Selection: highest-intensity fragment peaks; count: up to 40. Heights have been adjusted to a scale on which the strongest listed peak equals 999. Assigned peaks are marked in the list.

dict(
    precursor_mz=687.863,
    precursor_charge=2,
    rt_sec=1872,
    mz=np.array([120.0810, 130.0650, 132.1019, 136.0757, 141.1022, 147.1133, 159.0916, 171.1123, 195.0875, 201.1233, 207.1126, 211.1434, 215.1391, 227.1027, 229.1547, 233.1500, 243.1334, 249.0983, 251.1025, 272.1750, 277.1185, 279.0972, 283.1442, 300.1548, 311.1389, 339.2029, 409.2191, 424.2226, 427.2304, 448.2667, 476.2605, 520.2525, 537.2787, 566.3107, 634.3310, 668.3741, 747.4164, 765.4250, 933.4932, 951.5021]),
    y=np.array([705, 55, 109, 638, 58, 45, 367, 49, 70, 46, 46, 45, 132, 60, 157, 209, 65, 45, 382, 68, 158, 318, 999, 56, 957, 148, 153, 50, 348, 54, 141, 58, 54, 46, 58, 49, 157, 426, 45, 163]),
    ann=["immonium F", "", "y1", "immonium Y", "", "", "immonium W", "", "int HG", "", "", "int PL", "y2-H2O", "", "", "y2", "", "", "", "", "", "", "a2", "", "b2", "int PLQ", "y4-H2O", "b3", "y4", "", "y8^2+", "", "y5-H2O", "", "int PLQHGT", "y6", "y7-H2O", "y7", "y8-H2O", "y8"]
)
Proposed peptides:
1. YFLWPLQHGTL, probability 0.99
Chemical formula: C69H95N15O15 | Explained intensity: 77% | Bonds covered: 7 of 10 | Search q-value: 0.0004 | Protein match: Ribosyldihydronicotinamide dehydrogenase [quinone] (NQO2, P16083) | Protein's organism: Homo sapiens | Cleavage: one end was not made by the enzyme

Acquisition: Taxon: Homo sapiens. Conditions of this sample: material: sputum. Proteins were subjected to digestion with trypsin. Mass spectrometer: Q Exactive HF.